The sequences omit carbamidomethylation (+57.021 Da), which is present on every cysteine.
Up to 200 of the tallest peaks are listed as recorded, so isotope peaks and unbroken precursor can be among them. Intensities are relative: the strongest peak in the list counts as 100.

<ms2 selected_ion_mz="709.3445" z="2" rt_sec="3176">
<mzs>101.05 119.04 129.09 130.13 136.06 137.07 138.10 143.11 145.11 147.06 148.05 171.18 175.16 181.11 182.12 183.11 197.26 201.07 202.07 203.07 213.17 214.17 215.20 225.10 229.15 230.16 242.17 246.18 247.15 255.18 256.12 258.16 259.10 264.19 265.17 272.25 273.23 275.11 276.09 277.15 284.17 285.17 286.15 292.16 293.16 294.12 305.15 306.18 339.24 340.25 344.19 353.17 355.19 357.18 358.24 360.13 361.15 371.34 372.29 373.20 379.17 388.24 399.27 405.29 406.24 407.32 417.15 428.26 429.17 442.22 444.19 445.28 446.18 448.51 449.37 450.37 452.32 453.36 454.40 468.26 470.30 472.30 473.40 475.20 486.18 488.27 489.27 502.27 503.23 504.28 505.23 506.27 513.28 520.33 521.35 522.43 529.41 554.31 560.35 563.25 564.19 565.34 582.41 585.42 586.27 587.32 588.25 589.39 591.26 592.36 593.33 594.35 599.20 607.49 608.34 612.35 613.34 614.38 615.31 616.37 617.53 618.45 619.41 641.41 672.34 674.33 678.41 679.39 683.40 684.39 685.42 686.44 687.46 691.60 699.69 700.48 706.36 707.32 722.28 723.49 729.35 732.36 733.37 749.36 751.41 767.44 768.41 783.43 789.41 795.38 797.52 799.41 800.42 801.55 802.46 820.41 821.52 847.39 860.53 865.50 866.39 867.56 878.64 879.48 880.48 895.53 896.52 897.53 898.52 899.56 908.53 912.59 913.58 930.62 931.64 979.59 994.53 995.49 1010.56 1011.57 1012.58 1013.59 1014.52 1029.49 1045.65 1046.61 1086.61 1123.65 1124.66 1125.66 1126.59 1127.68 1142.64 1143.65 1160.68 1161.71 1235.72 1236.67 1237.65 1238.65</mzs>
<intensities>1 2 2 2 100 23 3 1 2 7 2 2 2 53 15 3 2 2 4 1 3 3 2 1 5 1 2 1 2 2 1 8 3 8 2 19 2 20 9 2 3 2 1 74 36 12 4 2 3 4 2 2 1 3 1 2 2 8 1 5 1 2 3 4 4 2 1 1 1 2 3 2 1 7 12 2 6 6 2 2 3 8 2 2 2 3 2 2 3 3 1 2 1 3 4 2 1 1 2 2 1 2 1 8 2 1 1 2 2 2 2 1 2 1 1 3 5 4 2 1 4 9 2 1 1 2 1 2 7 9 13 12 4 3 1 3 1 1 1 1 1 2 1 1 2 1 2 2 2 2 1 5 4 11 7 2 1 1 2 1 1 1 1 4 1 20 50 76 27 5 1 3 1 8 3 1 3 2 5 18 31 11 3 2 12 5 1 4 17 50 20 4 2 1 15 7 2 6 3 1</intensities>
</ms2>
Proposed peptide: SGLDDEDTLTVPR (prob. 90%)
PTMs: none
Chemical formula: C58H96N16O25
Theoretical neutral mass: 1416.6733 Da
Matched intensity: 12%
Source protein: Apicomplexan specific coiled coil protein (TGME49_269330, A0A125YPX2)
Location: 76-88
Measured neutral mass: 1416.674 Da
Order not fixed by the main ion series: S1-L3
Fragment assignments: 175.16: y1, 258.16: b3, 272.25: y2, 371.34: y3, 372.29: y3 13C, 373.20: b4, 470.30: b5-H2O, 472.30: y4, 473.40: y4 13C, 488.27: b5, 585.42: y5, 586.27: y5 13C, 732.36: b7, 733.37: b7 13C, 801.55: y7, 802.46: y7 13C, 912.59: y8-H2O, 930.62: y8, 931.64: y8 13C, 1045.65: y9, 1046.61: y9 13C, 1142.64: y10-H2O, 1143.65: y10-H2O 13C, 1160.68: y10, 1161.71: y10 13C

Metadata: The sample was sourced from Toxoplasma gondii. The proteins underwent trypsin digestion. Measurements were performed with Orbitrap Eclipse as the instrument. MS2 resolution: low (0.5 m/z tolerance).